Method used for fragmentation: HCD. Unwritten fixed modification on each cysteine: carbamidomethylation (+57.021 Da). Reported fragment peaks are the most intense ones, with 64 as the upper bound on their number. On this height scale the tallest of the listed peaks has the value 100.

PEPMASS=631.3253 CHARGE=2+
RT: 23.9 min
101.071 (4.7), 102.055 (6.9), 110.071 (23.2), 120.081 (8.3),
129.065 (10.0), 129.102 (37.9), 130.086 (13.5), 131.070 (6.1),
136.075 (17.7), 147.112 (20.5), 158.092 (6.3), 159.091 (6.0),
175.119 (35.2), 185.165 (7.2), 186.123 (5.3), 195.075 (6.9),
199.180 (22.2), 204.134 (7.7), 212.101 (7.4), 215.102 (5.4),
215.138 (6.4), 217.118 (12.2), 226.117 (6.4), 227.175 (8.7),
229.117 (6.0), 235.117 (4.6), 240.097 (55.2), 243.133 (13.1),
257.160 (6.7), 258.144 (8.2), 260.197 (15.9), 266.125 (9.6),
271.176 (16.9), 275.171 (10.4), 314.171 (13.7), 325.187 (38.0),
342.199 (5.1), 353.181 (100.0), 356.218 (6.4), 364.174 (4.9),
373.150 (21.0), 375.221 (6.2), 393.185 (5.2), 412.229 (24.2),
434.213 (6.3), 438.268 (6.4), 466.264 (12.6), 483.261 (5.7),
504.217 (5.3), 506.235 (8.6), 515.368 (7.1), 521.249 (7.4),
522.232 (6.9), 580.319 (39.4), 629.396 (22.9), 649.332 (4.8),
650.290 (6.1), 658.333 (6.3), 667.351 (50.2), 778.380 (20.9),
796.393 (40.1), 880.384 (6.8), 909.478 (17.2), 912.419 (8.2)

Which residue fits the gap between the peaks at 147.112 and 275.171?
The distance between the peaks is 128.059, which fits the residue mass of glutamine (Q), 128.059.

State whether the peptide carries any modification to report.
Yes, the peptide bears cyclisation to pyroglutamate on the N-terminus.

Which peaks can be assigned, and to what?
Q immonium at 101.071; E immonium at 102.055; H immonium at 110.071; y1-H2O at 129.102; y1-NH3 at 130.086; y1 at 147.112; internal-LL-CO at 199.180; a2 at 212.101; internal-LE-CO at 215.138; internal-LL at 227.175; b2 at 240.097; internal-LE at 243.133; y2-H2O at 257.160; y2-NH3 at 258.144; internal-HQ at 266.125; y2 at 275.171; a3 at 325.187; b3 at 353.181; internal-LLE at 356.218; internal-SPAH at 393.185; y3 at 412.229; internal-PAHQ at 434.213; a4 at 438.268; b4 at 466.264; y4 at 483.261; y5 at 580.319; y6 at 667.351; y7-H2O at 778.380; y7 at 796.393; y8 at 909.478

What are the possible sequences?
{"[-17.0265]-QQLLESPAHQK": "highly likely, 90%"}